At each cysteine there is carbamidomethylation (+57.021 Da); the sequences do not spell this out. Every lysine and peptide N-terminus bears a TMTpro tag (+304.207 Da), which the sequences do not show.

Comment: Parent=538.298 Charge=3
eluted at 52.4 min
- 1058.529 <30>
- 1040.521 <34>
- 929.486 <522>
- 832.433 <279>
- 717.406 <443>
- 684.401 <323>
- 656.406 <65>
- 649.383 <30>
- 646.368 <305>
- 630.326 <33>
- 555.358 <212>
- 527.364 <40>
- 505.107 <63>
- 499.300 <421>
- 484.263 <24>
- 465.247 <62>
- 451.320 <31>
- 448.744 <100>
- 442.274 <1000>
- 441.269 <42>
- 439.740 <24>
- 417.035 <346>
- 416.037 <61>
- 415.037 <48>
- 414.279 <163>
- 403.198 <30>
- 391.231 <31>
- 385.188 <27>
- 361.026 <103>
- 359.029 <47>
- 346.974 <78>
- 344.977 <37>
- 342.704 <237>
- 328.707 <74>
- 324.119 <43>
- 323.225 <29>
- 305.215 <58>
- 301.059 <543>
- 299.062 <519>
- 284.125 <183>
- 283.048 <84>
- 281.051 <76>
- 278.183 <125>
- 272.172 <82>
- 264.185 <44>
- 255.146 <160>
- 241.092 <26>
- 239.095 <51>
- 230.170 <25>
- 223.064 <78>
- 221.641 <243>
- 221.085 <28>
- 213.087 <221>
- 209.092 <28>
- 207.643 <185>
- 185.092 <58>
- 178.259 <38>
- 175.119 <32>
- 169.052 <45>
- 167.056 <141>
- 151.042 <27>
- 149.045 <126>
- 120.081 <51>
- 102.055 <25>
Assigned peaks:
175.119,y1
272.172,y2
499.300,y5
646.368,y6
717.406,y7
832.433,y8
929.486,y9
465.247,y9²⁺
1058.529,y10
442.274,b1
221.641,b1²⁺
555.358,b2
278.183,b2²⁺
684.401,b3
342.704,b3²⁺
391.231,b4²⁺
448.744,b5²⁺
484.263,b6²⁺
255.146,y2-NH3
1040.521,y10-H2O
439.740,b5-H2O²⁺
414.279,a1
527.364,a2
656.406,a3
185.092,internal PD-CO
213.087,internal PD
284.125,internal PDA
102.055,imm E
120.081,imm F
305.215,whole tag
Interpretation: HLEPDAFGGLPR
Confidence in the match: 99%
Elemental formula: C67[13C]7H114N18[15N]2O20
Monoisotopic mass: 1611.8694 Da
Matched intensity: 64%
Bonds covered: 9 of 11
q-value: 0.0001
Protein: Carboxypeptidase N subunit 2 (Cpn2, Q9DBB9)
Species: Mus musculus
Observed mass: 1611.872 Da
Residues whose order the peaks leave open: G8-L10

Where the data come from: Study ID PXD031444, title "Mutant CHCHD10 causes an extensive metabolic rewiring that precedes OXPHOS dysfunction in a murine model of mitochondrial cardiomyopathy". Origin (species): Mus musculus. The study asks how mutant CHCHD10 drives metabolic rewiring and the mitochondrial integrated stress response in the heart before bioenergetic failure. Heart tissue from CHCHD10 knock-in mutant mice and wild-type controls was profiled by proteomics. The sample: material: heart. The enzyme used for digestion was trypsin. Setup: Orbitrap Fusion Lumos, HCD.